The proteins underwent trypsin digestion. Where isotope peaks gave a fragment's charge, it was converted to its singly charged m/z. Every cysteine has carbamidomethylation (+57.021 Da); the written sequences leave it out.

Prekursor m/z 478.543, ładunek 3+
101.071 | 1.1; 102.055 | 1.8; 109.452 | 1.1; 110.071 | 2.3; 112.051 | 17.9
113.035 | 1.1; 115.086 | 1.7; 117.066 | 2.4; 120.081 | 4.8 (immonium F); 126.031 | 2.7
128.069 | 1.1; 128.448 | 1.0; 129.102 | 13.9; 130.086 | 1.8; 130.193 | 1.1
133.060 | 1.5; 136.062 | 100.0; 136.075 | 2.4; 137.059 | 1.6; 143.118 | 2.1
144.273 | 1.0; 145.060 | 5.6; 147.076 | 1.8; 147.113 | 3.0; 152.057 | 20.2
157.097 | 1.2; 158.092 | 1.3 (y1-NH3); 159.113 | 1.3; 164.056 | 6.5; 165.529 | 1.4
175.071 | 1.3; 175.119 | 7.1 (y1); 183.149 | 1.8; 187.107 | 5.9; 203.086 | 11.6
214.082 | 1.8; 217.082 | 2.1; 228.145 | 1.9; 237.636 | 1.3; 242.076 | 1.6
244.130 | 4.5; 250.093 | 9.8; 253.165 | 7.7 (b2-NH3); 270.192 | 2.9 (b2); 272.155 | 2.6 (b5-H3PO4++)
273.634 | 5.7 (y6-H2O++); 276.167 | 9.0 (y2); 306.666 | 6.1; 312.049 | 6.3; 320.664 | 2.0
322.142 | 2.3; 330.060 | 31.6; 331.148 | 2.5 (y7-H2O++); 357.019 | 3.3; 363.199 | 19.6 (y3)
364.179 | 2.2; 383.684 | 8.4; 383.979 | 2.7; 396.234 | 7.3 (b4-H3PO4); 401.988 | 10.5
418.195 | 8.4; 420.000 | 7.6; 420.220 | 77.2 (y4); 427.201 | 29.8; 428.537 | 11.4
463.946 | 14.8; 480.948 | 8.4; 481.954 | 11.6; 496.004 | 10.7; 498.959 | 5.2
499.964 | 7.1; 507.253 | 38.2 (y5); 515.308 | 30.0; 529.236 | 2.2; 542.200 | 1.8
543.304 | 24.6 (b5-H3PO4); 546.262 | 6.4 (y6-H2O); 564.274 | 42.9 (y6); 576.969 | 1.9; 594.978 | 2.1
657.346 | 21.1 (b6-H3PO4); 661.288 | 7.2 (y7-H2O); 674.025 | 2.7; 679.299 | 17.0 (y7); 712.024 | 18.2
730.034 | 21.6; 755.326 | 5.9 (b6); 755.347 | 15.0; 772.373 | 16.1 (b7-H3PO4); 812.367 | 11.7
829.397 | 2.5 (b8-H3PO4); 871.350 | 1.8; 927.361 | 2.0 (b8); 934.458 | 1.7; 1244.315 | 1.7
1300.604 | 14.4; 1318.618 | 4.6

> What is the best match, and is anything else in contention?
LRGS[+79.9663]FNDGSGSTR - 99%

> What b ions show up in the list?
b2, b6 and b8.

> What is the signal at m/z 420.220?
Peak at m/z 420.220, assigned y4: the last 4 residues (GSTR), charge 1+.

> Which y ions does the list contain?
y1, y2, y3, y4, y5, y6 and y7.

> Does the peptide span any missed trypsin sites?
After R2; 1 in total.